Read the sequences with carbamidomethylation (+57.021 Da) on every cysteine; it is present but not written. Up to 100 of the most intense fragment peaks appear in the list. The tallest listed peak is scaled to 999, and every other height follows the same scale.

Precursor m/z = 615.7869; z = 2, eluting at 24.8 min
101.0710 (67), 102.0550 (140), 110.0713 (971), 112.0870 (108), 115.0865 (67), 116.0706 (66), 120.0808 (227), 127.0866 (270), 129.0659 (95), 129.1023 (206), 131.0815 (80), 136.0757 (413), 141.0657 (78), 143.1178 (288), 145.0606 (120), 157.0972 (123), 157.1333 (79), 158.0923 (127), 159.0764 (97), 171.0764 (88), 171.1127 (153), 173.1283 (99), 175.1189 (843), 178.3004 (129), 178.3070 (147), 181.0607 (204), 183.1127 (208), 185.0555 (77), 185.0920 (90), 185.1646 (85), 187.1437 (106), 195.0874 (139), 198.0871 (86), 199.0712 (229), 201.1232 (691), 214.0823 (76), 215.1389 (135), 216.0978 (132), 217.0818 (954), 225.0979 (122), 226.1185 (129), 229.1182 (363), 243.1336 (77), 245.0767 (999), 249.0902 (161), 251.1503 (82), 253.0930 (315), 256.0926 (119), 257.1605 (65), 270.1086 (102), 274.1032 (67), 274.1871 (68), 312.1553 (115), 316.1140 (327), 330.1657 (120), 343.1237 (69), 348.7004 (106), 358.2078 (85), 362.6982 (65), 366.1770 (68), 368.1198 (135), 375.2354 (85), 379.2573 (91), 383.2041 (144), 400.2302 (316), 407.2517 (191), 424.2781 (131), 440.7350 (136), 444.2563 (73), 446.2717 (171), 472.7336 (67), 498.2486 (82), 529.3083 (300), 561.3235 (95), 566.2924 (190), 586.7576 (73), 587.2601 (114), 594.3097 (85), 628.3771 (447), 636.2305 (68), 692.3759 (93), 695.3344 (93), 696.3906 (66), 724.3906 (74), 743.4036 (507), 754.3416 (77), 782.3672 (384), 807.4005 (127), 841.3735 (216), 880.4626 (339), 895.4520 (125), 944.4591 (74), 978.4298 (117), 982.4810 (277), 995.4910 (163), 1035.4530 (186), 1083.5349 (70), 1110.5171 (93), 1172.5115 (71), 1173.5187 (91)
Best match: M(ox)TSLSEYVER
ID confidence: 0.90
Elemental formula: C51H83N13O20S
Theoretical neutral mass: 1229.5598 Da
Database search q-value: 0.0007
Species: Scylla paramamosain
Precursor neutral mass: 1229.559 Da
Order not fixed by the main ion series: Y7-E9
Annotated peaks: {"102.06": "imm. E", "112.09": "imm. R-NH3", "136.08": "imm. Y", "158.09": "y1-NH3", "175.12": "y1", "185.09": "b2-CH4SO", "249.09": "b2", "566.29": "y4", "695.33": "y5", "782.37": "y6", "895.45": "y7", "982.48": "y8", "1083.53": "y9"}

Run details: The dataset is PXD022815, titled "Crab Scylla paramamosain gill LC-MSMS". The material is from Scylla paramamosain. Gill proteins extracted with 8 M urea and sonication, cleaned up, separated by SDS-PAGE in five fractions, in-gel trypsin digestion, fractions pooled; C18 nanoLC with 194 min gradient on Orbitrap Fusion Lumos, DDA HCD; MaxQuant LFQ. Digestion protease: trypsin. Instrument: Orbitrap Fusion Lumos; fragmentation: HCD.